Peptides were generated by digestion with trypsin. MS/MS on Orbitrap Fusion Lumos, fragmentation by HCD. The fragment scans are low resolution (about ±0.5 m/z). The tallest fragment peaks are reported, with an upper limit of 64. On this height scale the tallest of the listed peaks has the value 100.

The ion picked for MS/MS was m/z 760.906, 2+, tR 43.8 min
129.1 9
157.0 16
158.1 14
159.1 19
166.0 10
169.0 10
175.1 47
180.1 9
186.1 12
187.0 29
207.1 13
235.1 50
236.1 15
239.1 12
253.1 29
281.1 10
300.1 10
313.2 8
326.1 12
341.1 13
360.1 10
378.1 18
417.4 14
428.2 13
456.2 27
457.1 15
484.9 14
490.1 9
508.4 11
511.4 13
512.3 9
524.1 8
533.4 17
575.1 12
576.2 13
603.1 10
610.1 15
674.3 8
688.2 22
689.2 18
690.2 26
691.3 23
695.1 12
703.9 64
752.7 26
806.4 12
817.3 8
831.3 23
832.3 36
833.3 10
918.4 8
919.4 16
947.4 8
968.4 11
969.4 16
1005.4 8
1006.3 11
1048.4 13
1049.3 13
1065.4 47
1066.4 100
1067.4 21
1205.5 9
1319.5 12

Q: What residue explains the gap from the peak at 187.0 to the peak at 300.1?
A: The separation is 113.1, consistent with leucine or isoleucine (L/I) at residue mass 113.1.

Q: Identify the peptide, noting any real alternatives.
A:
* DALRPHE(+14.02)LSQGQR - 90%

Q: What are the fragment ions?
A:
175.1	y1
360.1	y3
575.1	y5
688.2	y6
831.3	y7
968.4	y8
484.9	y8^2+
1065.4	y9
533.4	y9^2+
703.9	y12^2+
187.0	b2
300.1	b3
456.2	b4
690.2	b6
157.0	y1-H2O
169.0	b2-H2O
159.1	a2
428.2	a4
918.4	a8
1005.4	a9

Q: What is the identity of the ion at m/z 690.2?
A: m/z 690.2 is b6: the first 6 residues (DALRPH), charge 1+.

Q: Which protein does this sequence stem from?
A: Uncharacterized protein ORF127 (ORF127, F1D1F0, Vibrio phage), residues 48 to 60.

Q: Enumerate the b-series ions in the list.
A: b2, b3, b4 and b6.

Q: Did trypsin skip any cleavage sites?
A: Count: 0.